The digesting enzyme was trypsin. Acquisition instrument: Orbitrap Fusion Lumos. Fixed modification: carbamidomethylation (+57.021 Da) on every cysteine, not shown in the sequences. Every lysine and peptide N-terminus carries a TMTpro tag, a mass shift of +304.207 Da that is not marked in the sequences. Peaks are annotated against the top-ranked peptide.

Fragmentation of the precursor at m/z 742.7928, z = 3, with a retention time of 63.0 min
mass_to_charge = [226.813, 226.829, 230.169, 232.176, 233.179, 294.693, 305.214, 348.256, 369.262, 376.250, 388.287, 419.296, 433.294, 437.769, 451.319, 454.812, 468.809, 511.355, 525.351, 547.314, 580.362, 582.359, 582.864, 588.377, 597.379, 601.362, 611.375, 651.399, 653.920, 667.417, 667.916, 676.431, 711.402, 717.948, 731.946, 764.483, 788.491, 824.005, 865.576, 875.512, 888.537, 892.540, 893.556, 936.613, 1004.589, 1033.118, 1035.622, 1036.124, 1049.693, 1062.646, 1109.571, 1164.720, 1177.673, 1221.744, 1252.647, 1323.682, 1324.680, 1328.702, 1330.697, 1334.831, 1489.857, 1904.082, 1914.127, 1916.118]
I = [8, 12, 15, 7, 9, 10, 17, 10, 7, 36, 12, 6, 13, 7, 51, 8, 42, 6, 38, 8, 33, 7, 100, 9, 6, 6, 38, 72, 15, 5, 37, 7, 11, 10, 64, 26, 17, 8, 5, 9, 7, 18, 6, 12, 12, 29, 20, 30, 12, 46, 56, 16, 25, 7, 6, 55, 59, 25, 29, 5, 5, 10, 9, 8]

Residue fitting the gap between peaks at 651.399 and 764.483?
The residue matching the gap of 113.084 is leucine or isoleucine (L/I), residue mass 113.084.

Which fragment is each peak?
305.214 = intact tag | 369.262 = b1^2 | 433.294 = b3^2 | 437.769 = y5-H2O^2 | 451.319 = y1 | 468.809 = b4^2 | 525.351 = b5^2 | 580.362 = y2 | 582.864 = b6^2 | 611.375 = b7^2 | 651.399 = y3 | 667.916 = b8^2 | 731.946 = b9^2 | 764.483 = y4 | 788.491 = b10^2 | 824.005 = b11^2 | 865.576 = b3 | 875.512 = y5-NH3 | 892.540 = y5 | 936.613 = b4 | 1049.693 = b5 | 1062.646 = y7 | 1164.720 = b6 | 1177.673 = y8 | 1221.744 = b7 | 1334.831 = b8 | 1489.857 = y12

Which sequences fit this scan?
KGAALN(+0.98)GIQIAEK
How sure: 99%
Competing matches: none